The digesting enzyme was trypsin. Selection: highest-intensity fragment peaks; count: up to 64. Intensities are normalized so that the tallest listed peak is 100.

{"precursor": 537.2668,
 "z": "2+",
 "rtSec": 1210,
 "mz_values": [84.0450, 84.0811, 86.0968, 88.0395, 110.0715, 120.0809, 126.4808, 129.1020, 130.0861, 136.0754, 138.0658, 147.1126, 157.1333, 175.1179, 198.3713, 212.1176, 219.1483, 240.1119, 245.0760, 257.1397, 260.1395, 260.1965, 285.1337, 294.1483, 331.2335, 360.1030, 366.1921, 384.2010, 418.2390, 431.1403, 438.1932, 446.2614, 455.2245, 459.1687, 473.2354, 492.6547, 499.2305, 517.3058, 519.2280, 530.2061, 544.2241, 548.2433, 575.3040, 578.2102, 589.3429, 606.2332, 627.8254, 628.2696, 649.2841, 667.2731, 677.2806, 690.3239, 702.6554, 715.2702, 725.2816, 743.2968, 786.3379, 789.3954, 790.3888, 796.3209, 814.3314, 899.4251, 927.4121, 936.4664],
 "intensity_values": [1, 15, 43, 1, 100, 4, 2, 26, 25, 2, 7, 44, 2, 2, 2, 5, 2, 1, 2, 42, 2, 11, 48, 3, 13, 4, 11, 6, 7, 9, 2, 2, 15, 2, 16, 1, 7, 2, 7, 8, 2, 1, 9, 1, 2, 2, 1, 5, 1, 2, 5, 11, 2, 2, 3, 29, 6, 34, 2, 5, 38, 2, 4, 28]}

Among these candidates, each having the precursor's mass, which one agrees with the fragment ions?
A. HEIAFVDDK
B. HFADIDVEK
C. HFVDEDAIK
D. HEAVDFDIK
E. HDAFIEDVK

Option C: HFVDEDAIK.

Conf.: 99%
Fragment assignments:
Imm-E-H2O 84.0450
Imm-K-NH3 84.0811
Imm-L/I 86.0968
Imm-D 88.0395
Imm-H 110.0715
Imm-F 120.0809
y1-H2O 129.1020
y1-NH3 130.0861
y1 147.1126
int. DE 245.0760
a2 257.1397
y2 260.1965
b2 285.1337
y3 331.2335
int. DED 360.1030
b3-H2O 366.1921
b3 384.2010
int. DEDA 431.1403
y4 446.2614
int. VDED 459.1687
b4 499.2305
y5 575.3040
b5 628.2696
y6 690.3239
b6-H2O 725.2816
b6 743.2968
a7 786.3379
y7 789.3954
b7-H2O 796.3209
b7 814.3314
a8 899.4251
b8 927.4121
y8 936.4664